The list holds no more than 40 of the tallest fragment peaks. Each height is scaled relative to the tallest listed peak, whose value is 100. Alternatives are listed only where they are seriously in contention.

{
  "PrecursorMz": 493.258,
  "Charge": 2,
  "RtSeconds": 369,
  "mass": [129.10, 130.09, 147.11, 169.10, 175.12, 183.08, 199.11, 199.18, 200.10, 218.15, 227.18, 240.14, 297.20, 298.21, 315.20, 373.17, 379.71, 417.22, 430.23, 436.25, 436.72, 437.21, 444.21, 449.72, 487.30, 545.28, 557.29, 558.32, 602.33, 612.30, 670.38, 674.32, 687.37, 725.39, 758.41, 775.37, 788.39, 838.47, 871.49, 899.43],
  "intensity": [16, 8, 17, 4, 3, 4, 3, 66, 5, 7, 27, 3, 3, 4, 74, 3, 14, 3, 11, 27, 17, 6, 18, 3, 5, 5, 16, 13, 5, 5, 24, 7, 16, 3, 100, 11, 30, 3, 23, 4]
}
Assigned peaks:
mz,ion
436.72,y8++
775.37,y7+
674.32,y6+
545.28,y5+
417.22,y4+
175.12,y1+
Assignment: LPTEQGGQR, 90%
Molecular formula: C40H68N14O15
Monoisotopic mass: 984.4989 Da
Cleavages seen: 6 of 8
Source protein: Stage V sporulation protein AD (DEACI_2550, A0A8S0WGQ8)
Protein positions: 151-159
Precursor neutral mass: 984.501 Da
Likely co-fragmented peptide: ILAEKDPAK, 2+, precursor 492.79. Ions: y1+ 147.11, y2+ 218.15, b2+ 227.18, b3+ 298.21, y3+ 315.20, y4+ 430.23, b6+ 670.38, y6+ 687.37, y7+ 758.41, b8+ 838.47, y8+ 871.49

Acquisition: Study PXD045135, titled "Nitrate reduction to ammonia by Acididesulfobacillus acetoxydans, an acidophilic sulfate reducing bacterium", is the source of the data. The sample was taken from Acididesulfobacillus acetoxydans. Sample details: strain: DSM 29876; material: cells; medium: anoxic basal medium with glycerol and yeast extract; time: mid-exponential phase; treatment: nitrate as electron acceptor (20 mM nitrate). The digest was prepared with trypsin. These are HCD spectra acquired on Orbitrap Exploris 480.